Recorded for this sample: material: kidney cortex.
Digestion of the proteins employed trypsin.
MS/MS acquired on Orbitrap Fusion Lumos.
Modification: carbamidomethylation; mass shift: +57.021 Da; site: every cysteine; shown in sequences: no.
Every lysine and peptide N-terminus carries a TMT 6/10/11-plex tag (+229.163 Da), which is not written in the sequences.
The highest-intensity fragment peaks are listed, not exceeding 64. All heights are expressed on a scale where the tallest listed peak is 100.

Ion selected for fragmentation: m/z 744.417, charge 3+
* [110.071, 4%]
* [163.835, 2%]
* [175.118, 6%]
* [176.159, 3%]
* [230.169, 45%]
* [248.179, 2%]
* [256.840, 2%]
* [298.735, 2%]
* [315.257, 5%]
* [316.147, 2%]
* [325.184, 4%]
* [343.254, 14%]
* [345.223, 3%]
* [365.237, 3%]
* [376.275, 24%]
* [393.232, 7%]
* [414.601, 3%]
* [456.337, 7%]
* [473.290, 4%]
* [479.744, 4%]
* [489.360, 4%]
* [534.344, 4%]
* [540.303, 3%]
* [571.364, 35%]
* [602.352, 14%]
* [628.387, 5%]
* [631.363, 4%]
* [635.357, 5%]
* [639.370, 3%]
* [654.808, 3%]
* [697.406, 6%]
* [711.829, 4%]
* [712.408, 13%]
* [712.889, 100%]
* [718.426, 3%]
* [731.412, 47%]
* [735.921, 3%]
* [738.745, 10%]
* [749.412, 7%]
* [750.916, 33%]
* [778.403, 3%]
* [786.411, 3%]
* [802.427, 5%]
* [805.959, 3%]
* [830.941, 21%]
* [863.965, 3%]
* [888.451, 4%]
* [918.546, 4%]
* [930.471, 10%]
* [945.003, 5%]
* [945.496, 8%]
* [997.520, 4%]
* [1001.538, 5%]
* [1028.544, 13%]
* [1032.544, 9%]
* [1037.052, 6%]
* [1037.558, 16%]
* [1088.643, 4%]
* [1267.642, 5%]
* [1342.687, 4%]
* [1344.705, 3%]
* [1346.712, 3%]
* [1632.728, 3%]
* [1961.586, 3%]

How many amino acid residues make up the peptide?
Residue count: 14.

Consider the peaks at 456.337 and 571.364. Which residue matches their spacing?
With a residue mass of 115.027, aspartate (D) matches the gap of 115.027.

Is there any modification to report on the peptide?
No, none to report.

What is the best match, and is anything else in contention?
1) LLDGPSTDKDPEEK - very high

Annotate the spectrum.
230.169,whole tag
315.257,a(1)
343.254,b(1)
376.275,y(1)
456.337,b(2)
473.290,int. DK
571.364,b(3)
602.352,y(6)^2
628.387,b(4)
731.412,y(4)
738.745,precursor-NH3^3
750.916,b(10)^2
802.427,y(10)^2
830.941,y(11)^2
863.965,b(12)^2
888.451,y(12)^2
945.003,y(13)^2
1028.544,b(8)

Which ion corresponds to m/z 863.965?
m/z 863.965 is due to b(12)^2, that is, the first 12 residues (LLDGPSTDKDPE), charge 2+.

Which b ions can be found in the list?
b1, b2, b3, b4, b8, b10 and b12.

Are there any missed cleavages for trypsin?
Yes; the enzyme missed 1, after K9.

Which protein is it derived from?
Transcription elongation factor A1 (TCEA1, A0ABI7Y3J7), residues 76 to 89.